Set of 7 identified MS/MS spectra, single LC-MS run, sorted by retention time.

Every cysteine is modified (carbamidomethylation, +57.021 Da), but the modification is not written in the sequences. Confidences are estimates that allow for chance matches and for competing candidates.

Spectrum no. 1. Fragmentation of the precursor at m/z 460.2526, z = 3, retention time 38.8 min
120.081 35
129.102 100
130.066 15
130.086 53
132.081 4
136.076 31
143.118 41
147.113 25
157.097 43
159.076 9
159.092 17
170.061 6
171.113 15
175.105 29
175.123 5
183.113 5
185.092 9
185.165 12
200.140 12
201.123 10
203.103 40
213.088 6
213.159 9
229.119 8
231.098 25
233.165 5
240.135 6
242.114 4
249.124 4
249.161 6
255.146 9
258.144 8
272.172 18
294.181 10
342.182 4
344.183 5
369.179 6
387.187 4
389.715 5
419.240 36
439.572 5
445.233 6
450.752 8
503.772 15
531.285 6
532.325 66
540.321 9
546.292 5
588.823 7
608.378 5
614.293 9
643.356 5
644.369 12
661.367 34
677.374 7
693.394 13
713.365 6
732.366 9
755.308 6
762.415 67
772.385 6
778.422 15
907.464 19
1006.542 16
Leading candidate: TTGIVETHFVFK [very high]
Chemical formula: C65H99N15O18
Error: +4.9 ppm
Intensity explained: 38%
Interpreted peaks:
| m/z | ion |
|---|---|
| 120.081 | imm F |
| 129.102 | y1-18 |
| 130.086 | y1-17 |
| 147.113 | y1 |
| 175.105 | a2 |
| 185.092 | b2-18 |
| 203.103 | b2 |
| 242.114 | b3-18 |
| 294.181 | y2 |
| 389.715 | y6^2 |
| 445.233 | y7-18^2 |
| 503.772 | y8^2 |
| 540.321 | y4 |
| 588.823 | y10^2 |
| 677.374 | y5 |
| 778.422 | y6 |
| 907.464 | y7 |
| 1006.542 | y8 |

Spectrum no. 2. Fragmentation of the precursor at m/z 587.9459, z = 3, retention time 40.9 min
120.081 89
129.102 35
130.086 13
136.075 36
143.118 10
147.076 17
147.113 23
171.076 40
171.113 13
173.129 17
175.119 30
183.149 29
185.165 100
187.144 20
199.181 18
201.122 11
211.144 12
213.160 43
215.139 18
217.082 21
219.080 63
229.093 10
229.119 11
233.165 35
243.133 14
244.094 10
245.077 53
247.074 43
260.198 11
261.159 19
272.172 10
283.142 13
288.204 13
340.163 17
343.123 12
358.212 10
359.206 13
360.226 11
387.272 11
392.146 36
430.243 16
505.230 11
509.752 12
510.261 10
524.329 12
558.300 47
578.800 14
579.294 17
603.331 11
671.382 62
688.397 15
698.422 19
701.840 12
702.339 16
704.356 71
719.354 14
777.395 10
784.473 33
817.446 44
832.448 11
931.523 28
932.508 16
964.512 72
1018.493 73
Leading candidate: DMLGGNGVSDEYHVIR [high]
Chemical formula: C74H116N22O26S
Error: +0.4 ppm
Intensity explained: 20%
Interpreted peaks:
| m/z | ion |
|---|---|
| 136.075 | imm Y |
| 175.119 | y1 |
| 219.080 | a2 |
| 229.093 | int. GGN |
| 247.074 | b2 |
| 288.204 | y2 |
| 387.272 | y3 |
| 509.752 | y8^2 |
| 524.329 | y4 |
| 701.840 | y13^2 |
| 702.339 | y13^2 iso1 |
| 1018.493 | y8 |
Likely also present: DEFLIQASPR, 2+, precursor 588.31. Ions: b2 245.077, y2 272.172, y3 359.206, b3 392.146, y4 430.243, b4 505.230, y5 558.300, y6 671.382, y7 784.473

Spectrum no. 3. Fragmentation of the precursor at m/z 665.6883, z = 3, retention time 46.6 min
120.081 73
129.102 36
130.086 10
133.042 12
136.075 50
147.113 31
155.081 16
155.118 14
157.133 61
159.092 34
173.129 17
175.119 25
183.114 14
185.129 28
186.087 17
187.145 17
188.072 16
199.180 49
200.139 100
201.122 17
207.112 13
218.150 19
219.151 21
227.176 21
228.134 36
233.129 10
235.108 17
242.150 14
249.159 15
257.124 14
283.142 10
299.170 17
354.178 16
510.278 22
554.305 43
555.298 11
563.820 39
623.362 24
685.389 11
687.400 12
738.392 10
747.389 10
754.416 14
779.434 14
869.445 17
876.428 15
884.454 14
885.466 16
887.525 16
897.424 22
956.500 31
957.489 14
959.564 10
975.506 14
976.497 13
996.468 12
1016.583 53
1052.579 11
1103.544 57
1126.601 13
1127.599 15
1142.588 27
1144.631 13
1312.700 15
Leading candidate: NIAAGQQGLSVAFDLPTHR [very high]
Chemical formula: C87H139N27O27
Error: +4.9 ppm
Intensity explained: 30%
Interpreted peaks:
| m/z | ion |
|---|---|
| 120.081 | imm F |
| 175.119 | y1 |
| 200.139 | a2 |
| 228.134 | b2 |
| 257.124 | int. AGQ |
| 299.170 | b3 |
| 510.278 | y4 |
| 555.298 | b6 |
| 623.362 | y5 |
| 738.392 | y6 |
| 884.454 | y17^2 |
| 885.466 | y7 |
| 956.500 | y8 |
| 1142.588 | y10 |
| 1312.700 | y12 |

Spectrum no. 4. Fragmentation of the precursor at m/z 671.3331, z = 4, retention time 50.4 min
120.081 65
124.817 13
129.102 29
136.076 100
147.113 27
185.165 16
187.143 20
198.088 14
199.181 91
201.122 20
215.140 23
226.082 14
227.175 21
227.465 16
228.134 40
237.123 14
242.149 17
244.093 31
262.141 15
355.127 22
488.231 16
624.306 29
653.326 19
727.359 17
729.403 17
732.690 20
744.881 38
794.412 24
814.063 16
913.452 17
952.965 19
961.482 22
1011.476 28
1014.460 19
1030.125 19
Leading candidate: LIQDQYGNYVIQHVLEHGSPEDK [high]
Chemical formula: C119H180N32O39
Error: -2.0 ppm
Intensity explained: 55%
Interpreted peaks:
| m/z | ion |
|---|---|
| 129.102 | y1-18 |
| 136.076 | imm Y |
| 147.113 | y1 |
| 199.181 | a2 |
| 227.175 | b2 |
| 242.149 | int. IQ |
| 244.093 | int. QD |
| 262.141 | y2 |
| 488.231 | y4 |
| 624.306 | y11^2 |
| 744.881 | y13^2 |
| 794.412 | y14^2 |
| 952.965 | y17-17^2 |
| 961.482 | y17^2 |
| 1011.476 | y9 |

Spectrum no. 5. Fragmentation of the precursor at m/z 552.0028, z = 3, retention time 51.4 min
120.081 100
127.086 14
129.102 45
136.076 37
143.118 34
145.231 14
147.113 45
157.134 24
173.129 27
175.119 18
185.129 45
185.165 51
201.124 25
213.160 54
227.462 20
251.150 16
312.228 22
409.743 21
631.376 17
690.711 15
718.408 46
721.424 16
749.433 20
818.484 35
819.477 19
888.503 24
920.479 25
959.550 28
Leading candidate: VLVIGGGVAGLSAIQTAK [high]
Chemical formula: C74H132N20O22
Error: +2.5 ppm
Intensity explained: 43%
Interpreted peaks:
| m/z | ion |
|---|---|
| 129.102 | y1-18 |
| 147.113 | y1 |
| 185.165 | a2 |
| 201.124 | y2-17 |
| 213.160 | b2 |
| 312.228 | b3 |
| 631.376 | y6 |
| 718.408 | y7 |
| 721.424 | y16^2 |
| 888.503 | y9 |
| 959.550 | y10 |

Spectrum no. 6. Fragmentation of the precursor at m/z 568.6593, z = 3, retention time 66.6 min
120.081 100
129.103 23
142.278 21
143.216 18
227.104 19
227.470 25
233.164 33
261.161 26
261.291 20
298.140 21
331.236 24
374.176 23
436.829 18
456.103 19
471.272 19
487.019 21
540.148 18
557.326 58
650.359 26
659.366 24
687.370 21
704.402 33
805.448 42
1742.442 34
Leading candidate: FLEPSLVLTFPEAIK [high]
Chemical formula: C83H130N16O22
Error: +0.9 ppm
Intensity explained: 58%
Interpreted peaks:
| m/z | ion |
|---|---|
| 120.081 | imm F |
| 129.103 | y1-18 |
| 227.104 | int. EP |
| 233.164 | a2 |
| 261.161 | b2 |
| 298.140 | int. PEA |
| 331.236 | y3 |
| 557.326 | y5 |
| 687.370 | b6 |
| 704.402 | y6 |
| 805.448 | y7 |

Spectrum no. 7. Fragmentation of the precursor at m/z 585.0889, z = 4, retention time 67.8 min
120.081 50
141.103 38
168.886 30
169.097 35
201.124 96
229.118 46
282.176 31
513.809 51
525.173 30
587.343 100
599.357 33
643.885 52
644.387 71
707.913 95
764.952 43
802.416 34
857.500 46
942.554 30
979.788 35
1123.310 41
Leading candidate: DLQPAVSVLQLFLSSPRPTLR [high]
Chemical formula: C106H177N29O30
Error: +2.1 ppm
Intensity explained: 72%
Interpreted peaks:
| m/z | ion |
|---|---|
| 120.081 | imm F |
| 141.103 | int. PA-28 |
| 169.097 | int. PA |
| 201.124 | a2 |
| 229.118 | b2 |
| 513.809 | y9^2 |
| 587.343 | y10^2 |
| 643.885 | y11^2 |
| 644.387 | y11^2 iso1 |
| 707.913 | y12^2 |
| 857.500 | y15^2 |
| 942.554 | y17^2 |

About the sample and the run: The sample: organism: Turritopsis sp; material: cyst; treatment: mechanical injury. Cleaved with trypsin. Data were collected with HCD fragmentation on LTQ Orbitrap.